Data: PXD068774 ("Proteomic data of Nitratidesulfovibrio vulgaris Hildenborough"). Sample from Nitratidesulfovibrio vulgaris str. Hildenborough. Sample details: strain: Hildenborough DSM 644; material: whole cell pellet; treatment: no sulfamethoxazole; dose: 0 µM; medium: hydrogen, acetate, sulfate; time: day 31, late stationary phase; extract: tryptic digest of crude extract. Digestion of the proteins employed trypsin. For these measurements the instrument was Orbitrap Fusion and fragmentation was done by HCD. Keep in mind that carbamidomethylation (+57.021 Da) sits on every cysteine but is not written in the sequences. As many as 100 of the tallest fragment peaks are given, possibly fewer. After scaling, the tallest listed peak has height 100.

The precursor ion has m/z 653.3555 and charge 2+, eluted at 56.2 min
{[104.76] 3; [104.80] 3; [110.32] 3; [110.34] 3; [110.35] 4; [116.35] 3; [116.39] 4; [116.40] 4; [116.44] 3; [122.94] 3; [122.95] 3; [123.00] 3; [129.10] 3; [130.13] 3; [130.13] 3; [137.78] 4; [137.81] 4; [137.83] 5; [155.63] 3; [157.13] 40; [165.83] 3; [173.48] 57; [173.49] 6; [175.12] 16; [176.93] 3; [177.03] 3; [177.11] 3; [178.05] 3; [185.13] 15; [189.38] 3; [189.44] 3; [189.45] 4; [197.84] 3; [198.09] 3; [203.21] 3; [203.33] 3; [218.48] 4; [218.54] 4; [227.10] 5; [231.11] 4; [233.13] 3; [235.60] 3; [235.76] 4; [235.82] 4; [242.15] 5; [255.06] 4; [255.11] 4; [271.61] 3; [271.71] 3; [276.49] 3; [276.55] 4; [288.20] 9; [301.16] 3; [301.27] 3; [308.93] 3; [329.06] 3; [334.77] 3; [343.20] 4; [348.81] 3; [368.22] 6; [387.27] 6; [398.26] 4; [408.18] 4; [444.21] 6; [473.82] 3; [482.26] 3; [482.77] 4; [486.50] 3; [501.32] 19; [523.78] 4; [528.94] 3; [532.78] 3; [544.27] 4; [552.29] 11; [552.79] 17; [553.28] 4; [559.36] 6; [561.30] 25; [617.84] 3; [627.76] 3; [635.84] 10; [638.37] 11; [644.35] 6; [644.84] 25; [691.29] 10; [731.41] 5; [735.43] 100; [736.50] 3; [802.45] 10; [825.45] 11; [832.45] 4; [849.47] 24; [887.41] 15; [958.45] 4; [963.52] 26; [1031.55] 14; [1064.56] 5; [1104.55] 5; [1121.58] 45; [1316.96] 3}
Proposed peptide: AIGTNNPHNVLR
Assignment confidence: confident, 99%
Elemental formula: C55H92N20O17 | Monoisotopic mass: 1304.6949 Da | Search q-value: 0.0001 | From protein: Small ribosomal subunit protein uS5 (rpsE, Q72CG3) | Neutral mass: 1304.696 Da | Stretches of unproven order: none
Annotation: a2 = 157.13 | y1 = 175.12 | b2 = 185.13 | b3 = 242.15 | y2 = 288.20 | b4 = 343.20 | y6++ = 368.22 | y3 = 387.27 | y8++ = 482.26 | y8++ iso1 = 482.77 | y4 = 501.32 | y9-H2O++ = 523.78 | y9++ = 532.78 | y10-H2O++ = 552.29 | y10-NH3++ = 552.79 | b6-H2O = 553.28 | y10++ = 561.30 | y11++ = 617.84 | y5 = 638.37 | prec-H2O++ = 644.35 | prec-NH3++ = 644.84 | y6 = 735.43 | y7-NH3 = 832.45 | y7 = 849.47 | y8 = 963.52 | y9 = 1064.56 | y10-NH3 = 1104.55 | y10 = 1121.58